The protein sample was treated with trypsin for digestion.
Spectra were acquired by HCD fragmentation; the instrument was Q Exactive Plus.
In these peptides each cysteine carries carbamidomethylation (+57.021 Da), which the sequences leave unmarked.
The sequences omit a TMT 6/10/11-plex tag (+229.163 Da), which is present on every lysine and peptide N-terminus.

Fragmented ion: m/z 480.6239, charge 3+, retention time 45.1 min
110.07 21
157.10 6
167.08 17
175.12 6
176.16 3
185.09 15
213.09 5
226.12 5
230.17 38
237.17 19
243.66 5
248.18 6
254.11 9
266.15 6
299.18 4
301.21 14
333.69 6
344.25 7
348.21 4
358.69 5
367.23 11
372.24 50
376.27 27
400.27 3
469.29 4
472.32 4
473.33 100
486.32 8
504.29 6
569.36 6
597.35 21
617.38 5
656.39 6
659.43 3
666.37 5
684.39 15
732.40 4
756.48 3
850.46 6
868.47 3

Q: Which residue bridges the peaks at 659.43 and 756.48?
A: Measured gap 97.05 versus residue mass 97.05: a match to proline (P).

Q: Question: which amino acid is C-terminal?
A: K, lysine.

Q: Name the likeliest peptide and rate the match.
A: {"AAPQSPSVPK": "99%"}

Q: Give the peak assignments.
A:
376.27: y1+ +K
473.33: y2+ +P
237.17: y2++
659.43: y4+ +SV
756.48: y5+ +P
301.21: b1+ +A
372.24: b2+ +A
469.29: b3+ +P
597.35: b4+ +Q
684.39: b5+ +S
868.47: b7+ +PS
666.37: b5-H2O+
850.46: b7-H2O+
344.25: a2+
569.36: a4+
656.39: a5+
157.10: internal SP-CO
167.08: internal SP-H2O
185.09: internal SP
226.12: internal PQ
230.17: cleaved tag

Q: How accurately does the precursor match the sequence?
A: The theoretical m/z is 480.6256, which gives an error of -3.5 ppm.